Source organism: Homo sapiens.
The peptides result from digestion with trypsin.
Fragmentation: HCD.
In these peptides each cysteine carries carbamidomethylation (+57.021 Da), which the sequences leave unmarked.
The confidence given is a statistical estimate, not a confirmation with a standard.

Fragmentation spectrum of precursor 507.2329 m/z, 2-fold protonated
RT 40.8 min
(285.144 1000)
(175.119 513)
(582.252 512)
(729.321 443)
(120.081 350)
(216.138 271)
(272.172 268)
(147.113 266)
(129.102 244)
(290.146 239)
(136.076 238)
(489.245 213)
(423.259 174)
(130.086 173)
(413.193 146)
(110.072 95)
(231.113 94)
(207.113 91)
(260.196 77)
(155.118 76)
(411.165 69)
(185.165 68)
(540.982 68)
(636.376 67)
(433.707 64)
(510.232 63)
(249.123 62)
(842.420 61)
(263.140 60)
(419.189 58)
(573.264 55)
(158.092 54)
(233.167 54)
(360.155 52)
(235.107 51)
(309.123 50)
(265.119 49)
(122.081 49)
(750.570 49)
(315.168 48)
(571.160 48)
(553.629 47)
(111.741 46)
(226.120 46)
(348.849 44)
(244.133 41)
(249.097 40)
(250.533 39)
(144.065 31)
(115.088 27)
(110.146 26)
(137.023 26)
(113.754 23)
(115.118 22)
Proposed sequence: [Acetyl]-ELFYEDR - near certain
PTMs: acetylation on the N-terminus | Theoretical neutral mass: 1012.4502 Da | Backbone bonds with an ion: 5 of 6
Ions assigned:
b_2 285.144
y_1 175.119
y_4 582.252
y_5 729.321
immonium F 120.081
y_2 290.146
immonium Y 136.076
y_6-NH3^2+ 413.193
y_3 419.189
y_1-NH3 158.092
a_1 144.065